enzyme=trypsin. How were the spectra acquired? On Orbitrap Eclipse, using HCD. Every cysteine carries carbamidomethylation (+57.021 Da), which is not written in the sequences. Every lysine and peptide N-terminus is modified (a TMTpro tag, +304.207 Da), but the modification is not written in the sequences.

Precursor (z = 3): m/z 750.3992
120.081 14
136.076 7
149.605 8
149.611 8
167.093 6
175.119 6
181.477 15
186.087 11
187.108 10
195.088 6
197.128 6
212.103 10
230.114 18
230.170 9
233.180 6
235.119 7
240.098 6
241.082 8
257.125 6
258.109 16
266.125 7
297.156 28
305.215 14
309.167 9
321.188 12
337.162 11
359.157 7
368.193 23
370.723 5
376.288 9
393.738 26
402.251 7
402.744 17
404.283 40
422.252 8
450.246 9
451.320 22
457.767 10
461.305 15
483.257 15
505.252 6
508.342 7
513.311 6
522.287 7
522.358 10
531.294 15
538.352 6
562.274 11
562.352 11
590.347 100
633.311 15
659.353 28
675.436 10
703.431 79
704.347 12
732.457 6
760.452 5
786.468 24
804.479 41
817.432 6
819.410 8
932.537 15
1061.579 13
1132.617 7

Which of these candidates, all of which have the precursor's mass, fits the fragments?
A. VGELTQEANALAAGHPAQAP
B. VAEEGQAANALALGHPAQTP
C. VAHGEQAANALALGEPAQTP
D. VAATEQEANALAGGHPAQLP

Answer: A, VGELTQEANALAAGHPAQAP. How many b and y ions does each candidate match? 11 for A, 1 for B, 1 for C and 1 for D.

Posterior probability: 99%
Labelled peaks:
  167.093 internal GH-CO
  186.087 internal AN
  187.108 y2
  195.088 internal GH
  212.103 internal TQ-H2O
  230.114 internal TQ
  235.119 internal HP
  240.098 internal QE-H2O
  257.125 internal ANA
  258.109 internal QE
  266.125 internal AGH
  297.156 y3-H2O
  305.215 tag ion
  337.162 internal AAGH
  359.157 internal TQE
  368.193 y4-H2O
  376.288 a1
  404.283 b1
  461.305 b2
  483.257 y5
  562.352 a3
  590.347 b3
  675.436 a4
  703.431 b4
  786.468 b5-H2O
  804.479 b5
  819.410 y9
  932.537 b6
  1061.579 b7
  1132.617 b8